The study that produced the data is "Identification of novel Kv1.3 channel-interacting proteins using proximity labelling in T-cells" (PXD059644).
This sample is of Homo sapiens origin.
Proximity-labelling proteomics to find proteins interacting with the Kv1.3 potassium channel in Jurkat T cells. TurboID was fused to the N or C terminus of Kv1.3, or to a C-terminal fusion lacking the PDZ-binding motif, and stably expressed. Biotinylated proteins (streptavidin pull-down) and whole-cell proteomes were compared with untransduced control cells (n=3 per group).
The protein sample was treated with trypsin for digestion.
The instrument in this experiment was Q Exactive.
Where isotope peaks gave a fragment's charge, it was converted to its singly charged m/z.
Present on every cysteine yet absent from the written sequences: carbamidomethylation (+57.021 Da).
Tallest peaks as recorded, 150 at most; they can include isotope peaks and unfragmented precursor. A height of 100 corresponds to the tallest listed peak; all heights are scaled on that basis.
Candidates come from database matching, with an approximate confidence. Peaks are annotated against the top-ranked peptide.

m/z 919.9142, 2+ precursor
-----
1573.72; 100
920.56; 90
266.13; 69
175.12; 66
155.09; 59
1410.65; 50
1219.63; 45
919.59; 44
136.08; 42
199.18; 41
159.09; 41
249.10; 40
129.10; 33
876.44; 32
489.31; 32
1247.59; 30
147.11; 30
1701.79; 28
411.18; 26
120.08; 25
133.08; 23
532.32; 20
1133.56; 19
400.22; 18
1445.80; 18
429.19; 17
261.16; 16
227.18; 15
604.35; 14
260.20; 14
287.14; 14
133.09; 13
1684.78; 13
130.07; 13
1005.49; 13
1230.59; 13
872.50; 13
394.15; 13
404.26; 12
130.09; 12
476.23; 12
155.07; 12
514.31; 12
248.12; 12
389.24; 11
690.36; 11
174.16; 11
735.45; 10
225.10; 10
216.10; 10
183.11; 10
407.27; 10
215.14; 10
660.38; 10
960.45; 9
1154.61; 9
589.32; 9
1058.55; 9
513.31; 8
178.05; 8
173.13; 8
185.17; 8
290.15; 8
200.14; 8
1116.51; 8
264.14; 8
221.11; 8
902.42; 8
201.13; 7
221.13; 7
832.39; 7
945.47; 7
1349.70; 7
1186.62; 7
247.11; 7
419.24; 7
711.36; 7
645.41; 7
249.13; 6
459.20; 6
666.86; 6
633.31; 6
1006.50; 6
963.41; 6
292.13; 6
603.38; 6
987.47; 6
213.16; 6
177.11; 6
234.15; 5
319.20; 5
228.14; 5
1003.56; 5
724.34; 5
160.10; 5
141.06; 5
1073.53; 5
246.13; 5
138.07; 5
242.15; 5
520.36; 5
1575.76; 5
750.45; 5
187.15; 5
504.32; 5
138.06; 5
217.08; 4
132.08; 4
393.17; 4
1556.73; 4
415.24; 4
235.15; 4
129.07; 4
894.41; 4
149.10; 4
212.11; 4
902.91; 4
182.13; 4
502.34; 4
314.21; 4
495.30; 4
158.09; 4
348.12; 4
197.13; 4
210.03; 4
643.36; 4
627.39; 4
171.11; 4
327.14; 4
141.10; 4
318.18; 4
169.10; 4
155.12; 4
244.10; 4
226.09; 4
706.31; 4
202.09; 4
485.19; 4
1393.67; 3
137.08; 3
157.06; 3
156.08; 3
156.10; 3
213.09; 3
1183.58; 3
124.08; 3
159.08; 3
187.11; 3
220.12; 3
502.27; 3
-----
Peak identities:
m/z 175.12: y1 +R
m/z 290.15: y2 +D
m/z 476.23: y3 +W
m/z 589.32: y4 +L
m/z 690.36: y5 +T
m/z 876.44: y6 +W
m/z 1005.49: y7 +E
m/z 1133.56: y8 +Q
m/z 1247.59: y9 +N
m/z 1410.65: y10 +Y
m/z 1573.72: y11 +Y
m/z 1701.79: y12 +Q
m/z 266.13: b2 +HQ
m/z 429.19: b3 +Y
m/z 963.41: b7
m/z 158.09: y1-NH3
m/z 459.20: y3-NH3
m/z 987.47: y7-H2O
m/z 1116.51: y8-NH3
m/z 248.12: b2-H2O
m/z 249.10: b2-NH3
m/z 411.18: b3-H2O
m/z 187.15: internal TL-CO
m/z 197.13: internal TL-H2O
m/z 215.14: internal TL
m/z 264.14: internal QY-CO
m/z 292.13: internal QY
m/z 327.14: internal YY
m/z 136.08: Y immonium
m/z 159.09: W immonium
m/z 137.08: Y immonium M+1
m/z 160.10: W immonium M+1
Candidate sequences:
  HQYYNQEWTLWDR | confident, 99%
Calculated monoisotopic mass: 1837.8172 Da
Matched intensity: 37%
Cleavages seen: 12 of 12
Protein: Ubiquitin-like modifier-activating enzyme 1 (UBA1, P22314)
Location: 945-957
Organism: Homo sapiens